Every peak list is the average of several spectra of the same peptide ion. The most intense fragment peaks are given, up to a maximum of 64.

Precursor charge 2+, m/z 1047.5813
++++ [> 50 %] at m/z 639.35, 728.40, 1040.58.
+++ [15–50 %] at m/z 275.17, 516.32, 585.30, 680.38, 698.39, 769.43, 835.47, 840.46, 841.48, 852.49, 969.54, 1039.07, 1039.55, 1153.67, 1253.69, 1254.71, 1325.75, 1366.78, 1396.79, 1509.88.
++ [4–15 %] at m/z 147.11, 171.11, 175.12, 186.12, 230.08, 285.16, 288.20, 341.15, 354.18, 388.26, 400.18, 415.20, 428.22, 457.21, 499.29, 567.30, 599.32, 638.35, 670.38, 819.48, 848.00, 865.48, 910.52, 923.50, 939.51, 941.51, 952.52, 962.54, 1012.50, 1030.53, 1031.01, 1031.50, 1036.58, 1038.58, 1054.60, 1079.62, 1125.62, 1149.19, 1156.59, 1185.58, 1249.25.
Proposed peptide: AVNDGKLAATIAQLPDQIGAK
Conf.: 99%
Could also be: none
PTMs: none
Theoretical neutral mass: 2093.1481 Da
Explained intensity: 71%
Protein: Ribose import binding protein RbsB (rbsB, P02925)
Position in protein: 248-268
Organism: Escherichia coli
Order not fixed by the main ion series: A1-V2, P15-D16, G19-A20
Ions assigned:
728.40 y(7)
1040.58 y(10)
1396.79 y(14)
1254.71 y(12)
1325.75 y(13)
698.39 b(7)
1509.88 y(15)
841.48 y(8)
769.43 b(8)
275.17 y(3)
1153.67 y(11)
1366.78 b(14)
1039.07 prec-NH3 2+
516.32 y(5)
585.30 b(6)
840.46 b(9)
680.38 b(7)-H2O
1253.69 b(13)
969.54 y(9)
388.26 y(4)
1054.60 b(11)
1038.58 prec-H2O 2+
341.15 int. PDQ
400.18 b(4)
941.51 b(10)
952.52 y(9)-NH3
1036.58 b(11)-H2O
171.11 b(2)
848.00 y(17) 2+
457.21 b(5)
962.54 y(19) 2+
186.12 int. GK
567.30 b(6)-H2O
415.20 int. NDGK
230.08 int. ND
499.29 y(5)-NH3
285.16 b(3)
147.11 y(1)
923.50 b(10)-H2O
819.48 y(16) 2+

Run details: The sample comes from Escherichia coli. Ion dissociation was performed by HCD.